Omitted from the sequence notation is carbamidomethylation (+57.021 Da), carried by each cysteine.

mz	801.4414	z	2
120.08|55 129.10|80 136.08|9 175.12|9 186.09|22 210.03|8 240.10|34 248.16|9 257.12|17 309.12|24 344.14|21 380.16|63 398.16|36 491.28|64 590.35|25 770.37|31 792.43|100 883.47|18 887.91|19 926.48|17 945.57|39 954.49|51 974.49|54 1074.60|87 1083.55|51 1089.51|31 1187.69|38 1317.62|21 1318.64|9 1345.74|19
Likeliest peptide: QGASALEELLVGSVTK 0.99
Theoretical neutral mass: 1600.8672 Da | Mass error: +0.7 ppm | Explained intensity: 54% | Backbone bonds with an ion: 8 of 15 | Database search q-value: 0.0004 | Source protein: Universal stress protein family (PP_2648, Q88JK1) | Location: 280-295 | Taxon: Pseudomonas putida | Measured neutral mass: 1600.868 Da
Peak labels:
* 129.10 = y1-H2O
* 186.09 = b2
* 240.10 = b3-NH3
* 248.16 = y2
* 257.12 = b3
* 398.16 = b5-NH3
* 491.28 = y5
* 590.35 = y6
* 792.43 = precursor-H2O^2
* 945.57 = y9
* 1074.60 = y10
* 1187.69 = y11
* 1345.74 = y13

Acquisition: Organism(s): Pseudomonas putida KT2440. Protease used: trypsin. The instrument was LTQ Orbitrap XL.